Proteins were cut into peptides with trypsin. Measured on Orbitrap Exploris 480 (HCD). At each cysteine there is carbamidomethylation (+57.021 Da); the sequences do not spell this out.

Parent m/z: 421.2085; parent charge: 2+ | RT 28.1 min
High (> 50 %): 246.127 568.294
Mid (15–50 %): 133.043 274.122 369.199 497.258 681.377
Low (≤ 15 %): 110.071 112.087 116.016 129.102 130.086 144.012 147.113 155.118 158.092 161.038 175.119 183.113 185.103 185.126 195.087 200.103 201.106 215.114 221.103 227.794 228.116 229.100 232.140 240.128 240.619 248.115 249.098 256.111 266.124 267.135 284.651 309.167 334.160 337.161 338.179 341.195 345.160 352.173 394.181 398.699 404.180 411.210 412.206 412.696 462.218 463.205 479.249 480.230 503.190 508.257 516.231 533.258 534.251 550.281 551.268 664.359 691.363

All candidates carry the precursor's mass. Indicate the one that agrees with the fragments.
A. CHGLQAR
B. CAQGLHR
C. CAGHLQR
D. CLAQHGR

Pick D, CLAQHGR. b and y ions matched in the spectrum: 3 for A, 3 for B, 3 for C and 10 for D.

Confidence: 99%
Matched peaks: [(175.119, "y1"), (232.140, "y2"), (369.199, "y3"), (497.258, "y4"), (568.294, "y5"), (284.651, "y5^2"), (681.377, "y6"), (341.195, "y6^2"), (274.122, "b2"), (345.160, "b3"), (158.092, "y1-17"), (215.114, "y2-17"), (352.173, "y3-17"), (479.249, "y4-18"), (480.230, "y4-17"), (240.619, "y4-17^2"), (551.268, "y5-17"), (256.111, "b2-18"), (133.043, "a1"), (246.127, "a2"), (412.206, "precursor-18^2"), (412.696, "precursor-17^2"), (195.087, "int. HG"), (200.103, "int. AQ"), (266.124, "int. QH"), (337.161, "int. AQH"), (394.181, "int. AQHG"), (110.071, "imm H"), (112.087, "imm R-17")]